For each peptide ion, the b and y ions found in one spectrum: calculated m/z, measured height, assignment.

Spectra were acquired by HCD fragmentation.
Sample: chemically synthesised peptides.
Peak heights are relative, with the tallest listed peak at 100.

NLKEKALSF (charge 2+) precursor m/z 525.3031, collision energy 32
166.0863; 63 <y1> / 228.1343; 26 <b2> / 253.1183; 92 <y2> / 342.7056; 2 <b6 2+> / 356.2292; 3 <b3>
366.2024; 3 <y3> / 399.2476; 9 <b7 2+> / 411.7396; 35 <y7 2+> / 437.2395; 3 <y4> / 442.7636; 9 <b8 2+>
468.2816; 25 <y8 2+> / 485.2718; 15 <b4> / 565.3344; 15 <y5> / 613.3668; 8 <b5> / 684.4039; 18 <b6>
694.3770; 46 <y6> / 797.4880; 28 <b7> / 822.4720; 100 <y7> / 884.5200; 8 <b8> / 935.5560; 5 <y8>

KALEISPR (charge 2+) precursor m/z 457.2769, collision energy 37
175.1190; 9 <y1> / 200.1394; 8 <b2> / 272.1717; 13 <y2> / 313.2234; 3 <b3> / 359.2037; 15 <y3>
442.2660; 4 <b4> / 472.2878; 53 <y4> / 601.3304; 48 <y5> / 714.4145; 84 <y6> / 785.4516; 100 <y7>

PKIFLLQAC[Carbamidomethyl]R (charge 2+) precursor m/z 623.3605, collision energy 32
175.1190; 10 <y1> / 226.1550; 67 <b2> / 335.1496; 5 <y2> / 339.2391; 46 <b3> / 406.1867; 10 <y3>
454.2446; 2 <y7 2+> / 486.3075; 9 <b4> / 534.2453; 23 <y4> / 574.8340; 18 <y9 2+> / 599.3915; 9 <b5>
647.3293; 43 <y5> / 712.4756; 6 <b6> / 760.4134; 37 <y6> / 840.5342; 2 <b7> / 907.4818; 100 <y7>
1020.5659; 93 <y8> / 1148.6609; 8 <y9>

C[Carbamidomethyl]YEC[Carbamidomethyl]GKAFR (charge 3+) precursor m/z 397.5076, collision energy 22
175.1190; 3 <y1> / 197.1159; 2 <y3 2+> / 261.1634; 2 <y4 2+> / 289.6741; 10 <y5 2+> / 322.1874; 6 <y2>
324.1013; 6 <b2> / 369.6894; 42 <y6 2+> / 393.2245; 21 <y3> / 434.2107; 100 <y7 2+> / 453.1439; 4 <b3>
515.7424; 76 <y8 2+> / 521.3195; 2 <y4> / 578.3409; 7 <y5> / 738.3716; 5 <y6>

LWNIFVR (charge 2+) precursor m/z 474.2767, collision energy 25
175.1190; 3 <y1> / 274.1874; 3 <y2> / 300.1707; 26 <b2> / 414.2136; 8 <b3> / 417.7347; 4 <y6 2+>
421.2558; 14 <y3> / 527.2977; 1 <b4> / 534.3398; 13 <y4> / 648.3828; 100 <y5> / 834.4621; 18 <y6>

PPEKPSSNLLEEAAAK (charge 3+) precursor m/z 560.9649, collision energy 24
475.7507; 43 <b9 2+> / 489.2667; 14 <y5> / 532.2928; 29 <b10 2+> / 618.3093; 71 <y6> / 731.3934; 86 <y7>
792.4174; 100 <y15 2+> / 844.4775; 14 <y8>

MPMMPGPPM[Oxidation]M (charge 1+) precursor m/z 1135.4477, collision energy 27
229.1005; 3 <b2> / 360.1410; 9 <b3> / 394.1465; 5 <y3> / 491.1992; 43 <y4> / 548.2207; 5 <y5>
588.2343; 2 <b5> / 645.2735; 100 <y6> / 742.3085; 4 <b7> / 776.3140; 12 <y7> / 907.3544; 1 <y8>
986.3967; 3 <b9> / 1004.4072; 3 <y9>

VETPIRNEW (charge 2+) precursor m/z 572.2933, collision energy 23
205.0972; 16 <y1> / 229.1183; 80 <b2> / 330.1660; 42 <b3> / 407.7140; 26 <y6 2+> / 448.1827; 2 <y3>
458.2378; 61 <y7 2+> / 470.2484; 4 <b8 2+> / 522.7591; 3 <y8 2+> / 540.3028; 2 <b5> / 604.2838; 10 <y4>
696.4039; 3 <b6> / 717.3679; 5 <y5> / 810.4468; 3 <b7> / 814.4206; 100 <y6> / 915.4683; 86 <y7>
939.4894; 21 <b8> / 1044.5109; 7 <y8>

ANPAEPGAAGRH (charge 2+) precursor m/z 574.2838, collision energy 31
156.0768; 3 <y1> / 186.0873; 11 <b2> / 283.1401; 5 <b3> / 333.1775; 6 <y7 2+> / 354.1772; 10 <b4>
397.6988; 2 <y8 2+> / 440.2365; 3 <y4> / 481.7438; 67 <y10 2+> / 483.2198; 9 <b5> / 511.2736; 2 <y5>
538.7653; 2 <y11 2+> / 568.2950; 3 <y6> / 665.3478; 100 <y7> / 794.3904; 14 <y8> / 865.4275; 5 <y9>
962.4802; 16 <y10>

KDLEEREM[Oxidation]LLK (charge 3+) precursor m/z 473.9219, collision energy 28
147.1128; 25 <y1> / 244.1292; 4 <b2> / 260.1969; 6 <y2> / 403.2336; 2 <y6 2+> / 450.7247; 2 <b7 2+>
467.7549; 25 <y7 2+> / 486.2558; 4 <b4> / 524.2424; 13 <b8 2+> / 532.2762; 6 <y8 2+> / 580.7844; 25 <b9 2+>
588.8183; 29 <y9 2+> / 637.3265; 17 <b10 2+> / 646.3317; 100 <y10 2+>

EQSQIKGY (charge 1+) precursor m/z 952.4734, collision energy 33
258.1085; 40 <b2> / 345.1405; 12 <b3> / 367.1976; 100 <y3> / 473.1991; 47 <b4> / 480.2816; 33 <y4>
586.2831; 28 <b5> / 695.3723; 19 <y6> / 771.3995; 25 <b7>

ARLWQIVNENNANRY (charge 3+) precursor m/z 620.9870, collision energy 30
182.0812; 29 <y1> / 228.1455; 5 <b2> / 264.1581; 4 <b4 2+> / 328.1874; 39 <b5 2+> / 338.1823; 7 <y2>
341.2296; 3 <b3> / 384.7294; 19 <b6 2+> / 452.2252; 23 <y3> / 491.2851; 2 <b8 2+> / 523.2623; 30 <y4>
527.3089; 17 <b4> / 555.8063; 12 <b9 2+> / 637.3052; 30 <y5> / 655.3674; 100 <b5> / 705.3679; 4 <b12 2+>
751.3482; 40 <y6> / 768.4515; 89 <b6> / 840.4399; 6 <b14 2+> / 867.5200; 31 <b7> / 880.3907; 25 <y7>
981.5629; 12 <b8> / 994.4337; 75 <y8> / 1093.5021; 13 <y9> / 1110.6055; 5 <b9>

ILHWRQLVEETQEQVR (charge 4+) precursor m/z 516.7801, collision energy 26
175.1190; 23 <y1> / 227.1754; 6 <b2> / 274.1874; 17 <y2> / 330.1772; 3 <y5 2+> / 364.2343; 12 <b3>
380.7010; 2 <y6 2+> / 392.5610; 2 <b9 3+> / 402.2459; 46 <y3> / 417.7403; 5 <b6 2+> / 469.2578; 8 <b11 3+>
474.2823; 22 <b7 2+> / 523.8165; 37 <b8 2+> / 531.2885; 100 <y4> / 588.3378; 62 <b9 2+> / 613.3150; 2 <y14 3+>
652.8591; 86 <b10 2+> / 659.3471; 30 <y5> / 703.3830; 26 <b11 2+> / 706.4147; 3 <b5> / 767.4122; 9 <b12 2+>
831.9335; 2 <b13 2+> / 947.5574; 5 <b7> / 1046.6259; 7 <b8>

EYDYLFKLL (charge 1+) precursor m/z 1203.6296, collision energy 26
293.1132; 2 <b2> / 373.2809; 19 <y3> / 408.1401; 9 <b3> / 520.3494; 19 <y4> / 571.2035; 16 <b4>
633.4334; 5 <y5> / 684.2875; 31 <b5> / 796.4968; 8 <y6> / 831.3560; 34 <b6> / 911.5237; 3 <y7>
959.4509; 17 <b7> / 1072.5350; 100 <b8> / 1074.5870; 1 <y8>